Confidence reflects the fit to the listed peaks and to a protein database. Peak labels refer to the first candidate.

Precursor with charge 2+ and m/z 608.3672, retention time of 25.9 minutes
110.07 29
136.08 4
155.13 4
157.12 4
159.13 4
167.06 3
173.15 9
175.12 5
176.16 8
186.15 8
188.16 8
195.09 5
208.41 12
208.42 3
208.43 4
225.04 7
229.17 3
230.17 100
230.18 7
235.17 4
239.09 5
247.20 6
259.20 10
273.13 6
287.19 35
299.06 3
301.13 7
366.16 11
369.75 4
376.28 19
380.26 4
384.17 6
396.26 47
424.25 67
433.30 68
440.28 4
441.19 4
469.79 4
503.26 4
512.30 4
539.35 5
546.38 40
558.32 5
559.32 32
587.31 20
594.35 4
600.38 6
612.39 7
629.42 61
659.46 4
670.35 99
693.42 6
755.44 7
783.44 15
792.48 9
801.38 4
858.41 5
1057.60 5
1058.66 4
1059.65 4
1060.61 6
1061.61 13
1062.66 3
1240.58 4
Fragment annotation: {"y1 +K(+229.16)": 376.28, "y2 +G": 433.30, "y3 +I": 546.38, "y4 +T(-18.01)": 629.42, "y5 +Y": 792.48, "b1 +(+229.16)-G": 287.19, "b2 +H": 424.25, "b3 +Y": 587.31, "b4 +T(-18.01)": 670.35, "b5 +I": 783.44, "y4-NH3": 612.39, "a1": 259.20, "a2": 396.26, "a3": 559.32, "a5": 755.44, "int HY-CO": 273.13, "int HY": 301.13, "int HYT(-18.01)-H2O": 366.16, "int HYT(-18.01)": 384.17, "imm(H)": 110.07, "imm(Y)": 136.08, "intact tag": 230.17}
Peptide call: (+229.16)-GHYT(-18.01)IGK(+229.16)
Certainty: 0.90
PTMs: a TMT 6/10/11-plex tag on the N-terminus, dehydration on T4 and a TMT 6/10/11-plex tag on K7; Formula: C51[13C]8H92N12[15N]2O13; Theoretical neutral mass: 1214.7177 Da; Backbone bonds with an ion: 6 of 6

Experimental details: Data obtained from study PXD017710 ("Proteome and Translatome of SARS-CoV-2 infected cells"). The origin of the sample is Homo sapiens. Sample conditions: run type: fraction series; material: cells; fraction: 7. Proteins were subjected to digestion with trypsin. Spectra were acquired by HCD fragmentation; the instrument was Q Exactive HF.